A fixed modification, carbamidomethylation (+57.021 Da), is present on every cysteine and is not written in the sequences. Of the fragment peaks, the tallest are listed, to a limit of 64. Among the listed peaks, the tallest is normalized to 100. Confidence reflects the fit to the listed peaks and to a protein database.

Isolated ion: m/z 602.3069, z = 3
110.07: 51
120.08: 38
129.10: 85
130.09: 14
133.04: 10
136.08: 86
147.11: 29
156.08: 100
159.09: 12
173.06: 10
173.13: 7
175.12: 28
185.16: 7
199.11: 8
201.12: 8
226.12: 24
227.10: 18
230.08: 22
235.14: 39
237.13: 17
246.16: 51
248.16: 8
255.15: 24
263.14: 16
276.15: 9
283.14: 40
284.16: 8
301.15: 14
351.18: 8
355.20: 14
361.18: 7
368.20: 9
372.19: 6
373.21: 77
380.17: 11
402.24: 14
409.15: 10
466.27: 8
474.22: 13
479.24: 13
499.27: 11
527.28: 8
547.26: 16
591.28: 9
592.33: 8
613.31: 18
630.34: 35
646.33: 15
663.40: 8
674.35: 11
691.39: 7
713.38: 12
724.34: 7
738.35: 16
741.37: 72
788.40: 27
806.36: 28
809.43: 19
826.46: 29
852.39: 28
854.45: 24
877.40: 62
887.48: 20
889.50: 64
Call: YVVHNQLVNFM(ox)APEK
Reliability: 99%
PTMs: oxidation on M11 | Formula: C82H125N21O23S | Share of listed intensity explained: 50% | Cleavages seen: 11 of 14 | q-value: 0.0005
Assigned peaks: y1 at 147.11 | y2 at 276.15 | y3 at 373.21 | y5 at 591.28 | y6 at 738.35 | y7 at 852.39 | b2 at 263.14 | b4 at 499.27 | b5 at 613.31 | b6 at 741.37 | b7 at 854.45 | y1-H2O at 129.10 | y1-NH3 at 130.09 | y3-H2O at 355.20 | y5-CH4SO at 527.28 | y6-CH4SO at 674.35 | y7-CH4SO at 788.40 | b6-NH3 at 724.34 | a2 at 235.14 | a7 at 826.46 | int VHN at 351.18 | int VNF at 361.18 | int HNQ at 380.17 | int NFM(ox) at 409.15 | int VHNQ at 479.24 | imm. H at 110.07 | imm. F at 120.08 | imm. Y at 136.08

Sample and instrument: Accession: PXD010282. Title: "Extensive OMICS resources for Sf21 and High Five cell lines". The study covers Spodoptera frugiperda and Trichoplusia ni. Recorded for this sample: strain: Sf21; material: cells; extract: tryptic peptides, high pH reversed-phase prefractionated; method: MaxQuant Andromeda peak list, HCD FTMS. enzyme=trypsin. Fragment peaks have been charge-reduced to 1+ wherever their charge could be determined.